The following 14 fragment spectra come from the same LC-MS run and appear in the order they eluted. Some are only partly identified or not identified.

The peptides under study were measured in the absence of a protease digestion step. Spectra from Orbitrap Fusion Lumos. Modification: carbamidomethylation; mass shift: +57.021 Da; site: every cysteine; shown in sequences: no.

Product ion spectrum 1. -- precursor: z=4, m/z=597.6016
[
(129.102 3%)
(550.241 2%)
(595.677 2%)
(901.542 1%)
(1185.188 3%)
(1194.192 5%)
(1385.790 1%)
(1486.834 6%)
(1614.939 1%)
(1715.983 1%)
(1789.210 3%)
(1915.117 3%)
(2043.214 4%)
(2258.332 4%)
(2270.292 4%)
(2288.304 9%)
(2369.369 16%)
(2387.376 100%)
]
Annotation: 1385.79 [y12] | 1486.83 [y13] | 1614.94 [y14] | 1715.98 [y15] | 1915.12 [y17] | 2043.21 [y18] | 2258.33 [y20] | 901.54 [b8] | 2270.29 [b20] | 1194.19 [prec++] | 2387.38 [prec]
Best match: [+42.0106]-SSKKAKTKTTKKRPQRATSNV [strong, 90%]
Explained intensity: 78%
Residues the ladder does not order: S2-K3, A5-K6, T10-N20

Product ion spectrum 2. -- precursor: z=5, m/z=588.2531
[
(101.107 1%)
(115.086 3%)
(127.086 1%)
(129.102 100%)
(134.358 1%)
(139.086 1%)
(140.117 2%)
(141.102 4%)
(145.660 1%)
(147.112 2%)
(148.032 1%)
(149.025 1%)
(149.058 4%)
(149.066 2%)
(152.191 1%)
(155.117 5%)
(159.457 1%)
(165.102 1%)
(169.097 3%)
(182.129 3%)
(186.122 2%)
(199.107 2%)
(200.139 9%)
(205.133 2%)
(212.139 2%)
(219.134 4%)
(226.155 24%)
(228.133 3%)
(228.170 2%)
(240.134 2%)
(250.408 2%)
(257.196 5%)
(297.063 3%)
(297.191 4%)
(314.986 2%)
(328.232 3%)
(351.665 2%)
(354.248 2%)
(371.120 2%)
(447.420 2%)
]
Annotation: no assignments
Best match: unknown

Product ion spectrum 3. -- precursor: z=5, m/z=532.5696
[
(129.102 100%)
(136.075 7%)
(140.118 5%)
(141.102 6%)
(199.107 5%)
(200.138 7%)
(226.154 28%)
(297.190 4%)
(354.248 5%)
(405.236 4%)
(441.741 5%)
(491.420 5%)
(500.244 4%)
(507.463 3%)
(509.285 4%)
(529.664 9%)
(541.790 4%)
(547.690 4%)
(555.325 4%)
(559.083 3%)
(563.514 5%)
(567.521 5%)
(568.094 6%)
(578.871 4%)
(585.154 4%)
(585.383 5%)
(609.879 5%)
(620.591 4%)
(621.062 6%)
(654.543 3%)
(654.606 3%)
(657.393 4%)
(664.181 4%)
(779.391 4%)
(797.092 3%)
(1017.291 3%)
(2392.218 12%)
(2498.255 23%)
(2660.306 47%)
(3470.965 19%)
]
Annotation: no assignments
Best match: unidentified

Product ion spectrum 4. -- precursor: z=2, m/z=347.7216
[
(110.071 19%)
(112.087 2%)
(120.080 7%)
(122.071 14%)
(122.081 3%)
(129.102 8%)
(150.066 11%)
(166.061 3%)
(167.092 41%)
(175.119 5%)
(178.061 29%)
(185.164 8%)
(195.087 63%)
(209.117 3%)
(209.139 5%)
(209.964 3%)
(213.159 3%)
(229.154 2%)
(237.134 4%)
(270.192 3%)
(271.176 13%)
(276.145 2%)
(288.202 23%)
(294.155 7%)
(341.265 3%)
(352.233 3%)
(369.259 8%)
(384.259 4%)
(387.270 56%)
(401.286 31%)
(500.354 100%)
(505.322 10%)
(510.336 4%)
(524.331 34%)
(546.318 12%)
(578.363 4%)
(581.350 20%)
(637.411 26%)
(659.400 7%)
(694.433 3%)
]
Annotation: no assignments
Best match: none found

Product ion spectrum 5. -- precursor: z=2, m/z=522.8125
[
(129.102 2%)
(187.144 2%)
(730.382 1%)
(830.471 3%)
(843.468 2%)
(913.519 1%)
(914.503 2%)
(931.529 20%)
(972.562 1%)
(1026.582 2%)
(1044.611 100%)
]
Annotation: 931.53 [y8] | 913.52 [b8] | 730.38 [y6-NH3] | 843.47 [y7-NH3] | 914.50 [y8-NH3] | 1044.61 [prec]
Best match: IAIERSSRL [strong, 90%]
Explained intensity: 93%
Residues the ladder does not order: A2-R8

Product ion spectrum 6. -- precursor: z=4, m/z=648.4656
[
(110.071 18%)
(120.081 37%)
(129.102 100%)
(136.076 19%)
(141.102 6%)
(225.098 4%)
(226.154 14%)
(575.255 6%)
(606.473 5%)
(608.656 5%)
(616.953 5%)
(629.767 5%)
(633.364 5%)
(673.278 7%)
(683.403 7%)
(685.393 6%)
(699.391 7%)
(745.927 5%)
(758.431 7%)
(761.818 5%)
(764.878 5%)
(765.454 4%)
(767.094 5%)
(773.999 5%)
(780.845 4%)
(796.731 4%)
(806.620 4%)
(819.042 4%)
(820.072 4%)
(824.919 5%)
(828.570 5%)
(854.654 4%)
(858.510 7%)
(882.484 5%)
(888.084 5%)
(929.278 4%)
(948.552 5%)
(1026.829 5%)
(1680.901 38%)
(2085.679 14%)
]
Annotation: no assignments
Best match: no reliable match

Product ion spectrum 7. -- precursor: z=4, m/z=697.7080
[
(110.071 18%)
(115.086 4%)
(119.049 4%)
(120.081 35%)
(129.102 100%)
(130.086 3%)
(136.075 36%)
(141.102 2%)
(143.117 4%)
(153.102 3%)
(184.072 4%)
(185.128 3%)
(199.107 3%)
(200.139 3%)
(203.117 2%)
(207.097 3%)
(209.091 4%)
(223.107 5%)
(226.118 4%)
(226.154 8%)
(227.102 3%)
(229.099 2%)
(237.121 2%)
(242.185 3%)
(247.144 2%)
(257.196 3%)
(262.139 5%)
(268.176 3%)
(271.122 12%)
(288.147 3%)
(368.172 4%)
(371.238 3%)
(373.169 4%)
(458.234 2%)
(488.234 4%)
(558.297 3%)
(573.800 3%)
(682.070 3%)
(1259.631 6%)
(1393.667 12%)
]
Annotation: no assignments
Best match: unidentified

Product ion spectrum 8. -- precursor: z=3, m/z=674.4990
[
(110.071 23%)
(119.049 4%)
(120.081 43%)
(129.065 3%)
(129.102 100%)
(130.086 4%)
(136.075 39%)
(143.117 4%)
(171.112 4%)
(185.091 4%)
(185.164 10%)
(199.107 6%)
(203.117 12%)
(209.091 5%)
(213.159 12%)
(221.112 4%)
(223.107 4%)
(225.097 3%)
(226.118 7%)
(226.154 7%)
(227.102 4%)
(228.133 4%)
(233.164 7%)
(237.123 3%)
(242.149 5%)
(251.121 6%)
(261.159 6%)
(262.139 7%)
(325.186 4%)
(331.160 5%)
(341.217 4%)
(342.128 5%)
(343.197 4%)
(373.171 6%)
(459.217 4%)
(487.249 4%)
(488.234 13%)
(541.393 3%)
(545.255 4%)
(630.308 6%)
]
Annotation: no assignments
Best match: unknown

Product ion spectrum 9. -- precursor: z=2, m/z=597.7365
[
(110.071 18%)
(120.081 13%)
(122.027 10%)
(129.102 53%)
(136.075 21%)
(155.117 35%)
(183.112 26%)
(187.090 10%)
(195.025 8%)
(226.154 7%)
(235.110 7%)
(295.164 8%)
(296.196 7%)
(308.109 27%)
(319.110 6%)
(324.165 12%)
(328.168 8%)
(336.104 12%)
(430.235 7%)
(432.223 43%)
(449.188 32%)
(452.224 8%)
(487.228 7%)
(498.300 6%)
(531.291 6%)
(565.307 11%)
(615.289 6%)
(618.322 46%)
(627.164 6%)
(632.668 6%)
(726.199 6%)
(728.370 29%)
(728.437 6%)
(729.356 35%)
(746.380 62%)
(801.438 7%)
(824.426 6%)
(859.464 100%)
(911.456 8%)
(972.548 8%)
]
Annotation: no assignments
Best match: no confident match

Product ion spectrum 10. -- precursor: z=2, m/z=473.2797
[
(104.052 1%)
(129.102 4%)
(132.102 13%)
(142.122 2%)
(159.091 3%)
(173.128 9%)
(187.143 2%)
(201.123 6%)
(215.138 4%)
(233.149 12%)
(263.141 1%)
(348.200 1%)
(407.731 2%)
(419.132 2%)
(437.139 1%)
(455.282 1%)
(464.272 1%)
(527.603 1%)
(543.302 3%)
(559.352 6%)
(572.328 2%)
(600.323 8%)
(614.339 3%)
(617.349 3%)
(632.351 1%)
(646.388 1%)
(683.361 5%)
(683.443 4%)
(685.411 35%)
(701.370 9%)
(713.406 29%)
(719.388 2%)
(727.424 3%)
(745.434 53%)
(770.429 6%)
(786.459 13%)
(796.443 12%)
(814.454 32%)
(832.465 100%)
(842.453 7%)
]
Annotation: 132.10 [y1] | 233.15 [y2] | 559.35 [y5] | 745.43 [y6] | 832.47 [y7] | 201.12 [b2] | 543.30 [b4] | 600.32 [b5] | 713.41 [b6] | 814.45 [b7] | 407.73 [b7++] | 215.14 [y2-H2O] | 727.42 [y6-H2O] | 348.20 [b6-H2O++] | 796.44 [b7-H2O] | 173.13 [a2] | 572.33 [a5] | 685.41 [a6] | 786.46 [a7] | 464.27 [prec-H2O++] | 159.09 [W immonium]
Best match: LSWRGLTL [strong, 95%]
Explained intensity: 86%
Residues the ladder does not order: none

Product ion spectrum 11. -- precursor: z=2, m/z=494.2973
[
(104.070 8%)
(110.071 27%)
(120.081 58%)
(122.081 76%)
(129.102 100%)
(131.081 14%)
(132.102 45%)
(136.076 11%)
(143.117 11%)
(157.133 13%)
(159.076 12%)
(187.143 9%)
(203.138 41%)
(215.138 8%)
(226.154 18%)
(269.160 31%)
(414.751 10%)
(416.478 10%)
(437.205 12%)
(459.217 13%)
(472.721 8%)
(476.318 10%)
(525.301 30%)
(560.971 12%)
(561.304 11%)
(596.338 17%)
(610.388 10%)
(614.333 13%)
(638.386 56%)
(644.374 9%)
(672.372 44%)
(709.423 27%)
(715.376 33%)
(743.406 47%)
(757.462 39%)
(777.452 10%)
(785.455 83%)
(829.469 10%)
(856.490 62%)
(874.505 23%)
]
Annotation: 132.10 [y1] | 203.14 [y2] | 777.45 [y7] | 874.51 [y8] | 525.30 [b5] | 638.39 [b6] | 785.46 [b7] | 856.49 [b8] | 610.39 [a6] | 757.46 [a7] | 672.37 [int PKADIF] | 120.08 [F immonium]
Best match: LPKADIFAL [strong, 95%]
Explained intensity: 46%
Residues the ladder does not order: K3-D5

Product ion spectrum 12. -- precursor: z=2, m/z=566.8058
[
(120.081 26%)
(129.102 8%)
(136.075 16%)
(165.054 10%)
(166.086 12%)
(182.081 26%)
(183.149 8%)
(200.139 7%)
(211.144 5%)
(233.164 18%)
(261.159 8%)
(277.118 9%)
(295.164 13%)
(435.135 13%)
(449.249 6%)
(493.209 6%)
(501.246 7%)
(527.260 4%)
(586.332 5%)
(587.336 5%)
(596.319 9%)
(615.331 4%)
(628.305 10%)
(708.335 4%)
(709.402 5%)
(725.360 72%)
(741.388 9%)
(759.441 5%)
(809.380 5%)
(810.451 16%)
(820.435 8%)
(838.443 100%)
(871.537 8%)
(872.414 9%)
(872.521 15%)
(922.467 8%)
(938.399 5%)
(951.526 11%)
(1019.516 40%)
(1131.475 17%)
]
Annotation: 182.08 [y1] | 295.16 [y2] | 708.34 [y5] | 809.38 [y6] | 922.47 [y7] | 1019.52 [y8] | 211.14 [b2] | 709.40 [b6] | 838.44 [b7] | 951.53 [b8] | 820.44 [b7-H2O] | 183.15 [a2] | 810.45 [a7] | 277.12 [int FE] | 449.25 [int PLTH] | 527.26 [int HFEL] | 596.32 [int PLTHF] | 725.36 [int PLTHFE] | 120.08 [F immonium] | 136.08 [Y immonium]
Best match: LPLTHFELY [very strong, 99%]
Explained intensity: 68%
Residues the ladder does not order: H5-F6

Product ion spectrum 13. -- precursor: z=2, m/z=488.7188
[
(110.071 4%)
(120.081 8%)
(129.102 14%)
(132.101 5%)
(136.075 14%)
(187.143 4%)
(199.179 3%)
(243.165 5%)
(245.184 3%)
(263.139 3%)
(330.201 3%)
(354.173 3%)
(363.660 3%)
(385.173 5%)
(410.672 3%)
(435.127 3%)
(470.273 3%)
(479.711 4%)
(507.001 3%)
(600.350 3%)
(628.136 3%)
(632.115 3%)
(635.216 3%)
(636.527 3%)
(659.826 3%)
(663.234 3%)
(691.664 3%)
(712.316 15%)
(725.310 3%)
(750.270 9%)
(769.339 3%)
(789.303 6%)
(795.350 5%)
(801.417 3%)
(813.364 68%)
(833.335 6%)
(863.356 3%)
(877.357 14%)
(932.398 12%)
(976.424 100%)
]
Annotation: no assignments
Best match: no reliable match

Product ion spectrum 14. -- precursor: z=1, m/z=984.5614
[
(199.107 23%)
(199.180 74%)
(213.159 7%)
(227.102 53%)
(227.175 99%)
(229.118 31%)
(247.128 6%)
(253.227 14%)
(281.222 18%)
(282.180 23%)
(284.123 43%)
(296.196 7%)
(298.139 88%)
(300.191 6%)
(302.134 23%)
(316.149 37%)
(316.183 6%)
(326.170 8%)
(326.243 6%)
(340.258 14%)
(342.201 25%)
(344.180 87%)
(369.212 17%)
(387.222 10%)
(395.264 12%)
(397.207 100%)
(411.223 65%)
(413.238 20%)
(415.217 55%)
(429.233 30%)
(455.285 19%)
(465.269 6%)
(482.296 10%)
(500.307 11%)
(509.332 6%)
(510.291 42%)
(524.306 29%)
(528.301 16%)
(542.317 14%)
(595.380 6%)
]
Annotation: 247.13 [y2] | 344.18 [y3] | 213.16 [b2] | 326.24 [b3] | 455.29 [b4] | 542.32 [b5] | 229.12 [y2-H2O] | 326.17 [y3-H2O] | 524.31 [b5-H2O]
Best match: LVLESVPDI [weak, 45%]; alternatively IIIDSVPEV [weak, 40%]
More than one peptide fits the precursor and some of the fragments.